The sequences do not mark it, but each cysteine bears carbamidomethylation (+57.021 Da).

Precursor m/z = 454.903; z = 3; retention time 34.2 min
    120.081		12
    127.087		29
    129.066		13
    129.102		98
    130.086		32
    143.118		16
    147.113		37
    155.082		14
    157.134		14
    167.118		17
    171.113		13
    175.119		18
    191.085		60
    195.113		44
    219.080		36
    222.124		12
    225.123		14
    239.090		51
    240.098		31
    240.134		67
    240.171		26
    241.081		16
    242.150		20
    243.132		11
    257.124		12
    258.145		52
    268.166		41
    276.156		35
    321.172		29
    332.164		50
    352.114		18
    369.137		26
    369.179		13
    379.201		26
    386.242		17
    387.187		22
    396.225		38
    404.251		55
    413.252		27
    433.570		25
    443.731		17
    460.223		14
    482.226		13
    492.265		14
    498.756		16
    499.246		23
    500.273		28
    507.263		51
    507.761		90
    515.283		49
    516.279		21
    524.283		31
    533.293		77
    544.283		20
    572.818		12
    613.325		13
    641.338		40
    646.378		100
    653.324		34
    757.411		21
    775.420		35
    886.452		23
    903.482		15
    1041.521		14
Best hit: M[Oxidation]AIQQELEKEK
Probability: 0.99
Also possible: none in contention
Formula: C57H99N15O21S
Share of listed intensity explained: 65%
Backbone bonds with an ion: 9 of 10
Protein's organism: Homo sapiens
Measured neutral mass: 1361.687 Da
Order not fixed by the main ion series: M1-A2
Identified fragments: y1-H2O 129.102, y1-NH3 130.086, y1 147.113, b2-CH4SO 155.082, a2 191.085, b2 219.080, int(EL-H2O) 225.123, int(IQ) 242.150, int(EL) 243.132, int(QQ) 257.124, y2-H2O 258.145, b3-CH4SO 268.166, y2 276.156, b3 332.164, int(EKE-H2O) 369.179, y3-H2O 386.242, int(EKE) 387.187, b4-CH4SO 396.225, y3 404.251, precursor-CH4SO³⁺ 433.570, y7-NH3²⁺ 443.731, b4 460.223, int(ELEK) 500.273, y8-H2O²⁺ 507.263, y8-NH3²⁺ 507.761, y4-H2O 515.283, b5-CH4SO 524.283, y4 533.293, y9²⁺ 572.818, y5 646.378, b6-CH4SO 653.324, y6-H2O 757.411, y6 775.420, y7-NH3 886.452, y7 903.482

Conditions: The specimen is from Homo sapiens. Fragmentation type: HCD.